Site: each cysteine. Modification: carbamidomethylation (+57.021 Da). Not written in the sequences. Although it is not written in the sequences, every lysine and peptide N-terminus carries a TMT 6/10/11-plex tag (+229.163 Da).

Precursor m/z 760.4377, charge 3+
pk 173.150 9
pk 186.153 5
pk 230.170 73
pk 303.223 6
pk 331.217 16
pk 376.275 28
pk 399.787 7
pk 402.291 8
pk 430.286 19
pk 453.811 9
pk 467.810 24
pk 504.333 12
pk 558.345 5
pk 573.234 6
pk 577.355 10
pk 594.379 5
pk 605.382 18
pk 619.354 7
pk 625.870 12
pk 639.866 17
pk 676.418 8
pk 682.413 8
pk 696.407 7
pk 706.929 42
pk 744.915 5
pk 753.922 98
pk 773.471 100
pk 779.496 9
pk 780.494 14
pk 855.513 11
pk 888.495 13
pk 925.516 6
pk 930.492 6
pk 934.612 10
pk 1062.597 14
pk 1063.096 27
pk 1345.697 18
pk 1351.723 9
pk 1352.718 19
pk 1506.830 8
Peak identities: 230.170 -> whole tag, 303.223 -> a1, 331.217 -> b1, 376.275 -> y1, 402.291 -> a2, 430.286 -> b2, 467.810 -> b4++, 504.333 -> y2, 573.234 -> internal-PCSLD, 577.355 -> b3, 605.382 -> y3, 639.866 -> b7++, 676.418 -> y4, 696.407 -> b8++, 744.915 -> b9-H2O++, 753.922 -> b9++, 773.471 -> y5, 888.495 -> y6, 925.516 -> y12++, 934.612 -> b4, 1345.697 -> y10, 1506.830 -> b9
Top candidate: TVFKPCSLDPATQK (prob. 99%)
Modifications: only the fixed ones; Elemental formula: C94[13C]12H174N21[15N]3O28S; Theoretical neutral mass: 2278.2964 Da; Mass error: -2.2 ppm; Share of listed intensity explained: 70%; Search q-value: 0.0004; Protein's organism: Rattus norvegicus; Order not shown by the fragments: P5-S7

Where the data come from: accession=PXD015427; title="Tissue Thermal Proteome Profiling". The sample is from Rattus norvegicus. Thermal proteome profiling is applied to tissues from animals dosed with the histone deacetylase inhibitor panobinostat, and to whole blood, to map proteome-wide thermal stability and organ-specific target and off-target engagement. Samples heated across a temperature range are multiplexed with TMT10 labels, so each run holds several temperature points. Cleaved with trypsin. Setup: Q Exactive, HCD.